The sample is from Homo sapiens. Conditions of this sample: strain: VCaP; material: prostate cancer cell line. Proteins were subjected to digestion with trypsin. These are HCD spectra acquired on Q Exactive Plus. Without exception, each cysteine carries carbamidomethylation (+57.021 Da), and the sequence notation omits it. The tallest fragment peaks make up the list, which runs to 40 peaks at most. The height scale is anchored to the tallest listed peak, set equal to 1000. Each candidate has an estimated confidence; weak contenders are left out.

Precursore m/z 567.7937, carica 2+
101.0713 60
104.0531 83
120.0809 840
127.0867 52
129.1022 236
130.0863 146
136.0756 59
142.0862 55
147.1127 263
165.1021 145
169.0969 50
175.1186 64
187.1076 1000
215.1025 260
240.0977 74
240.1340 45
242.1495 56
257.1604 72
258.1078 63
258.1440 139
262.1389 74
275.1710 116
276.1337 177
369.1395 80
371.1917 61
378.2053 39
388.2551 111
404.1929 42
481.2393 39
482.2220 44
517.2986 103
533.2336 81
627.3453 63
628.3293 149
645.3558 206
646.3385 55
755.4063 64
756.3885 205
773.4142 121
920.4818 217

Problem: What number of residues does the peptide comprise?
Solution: Number of residues: 9.

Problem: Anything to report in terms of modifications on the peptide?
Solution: The answer is no.

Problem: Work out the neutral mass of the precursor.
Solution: In daltons, 1133.573, from (m/z − 1.00728) × 2.

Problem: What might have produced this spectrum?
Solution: DVFQQEIQK
Est. probability: 99%
Close rivals: none

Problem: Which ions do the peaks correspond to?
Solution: a2 = 187.1076; immonium F = 120.0809; y1 = 147.1127; b2 = 215.1025; y1-H2O = 129.1022; y7 = 920.4818; y5 = 645.3558; y6-NH3 = 756.3885; int. FQ = 276.1337; y5-NH3 = 628.3293; y1-NH3 = 130.0863; y2-NH3 = 258.1440; y6 = 773.4142; y2 = 275.1710; y3 = 388.2551; y4 = 517.2986; int. FQQE = 533.2336; int. QE-H2O = 240.0977; y2-H2O = 257.1604; y6-H2O = 755.4063; int. QE = 258.1078; y5-H2O = 627.3453; int. QEI = 371.1917; immonium Q = 101.0713; int. IQ = 242.1495; int. FQQ = 404.1929; y6-H2O++ = 378.2053

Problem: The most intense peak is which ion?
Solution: m/z 187.1076 = a2; the first 2 residues (DV), charge 1+, minus CO.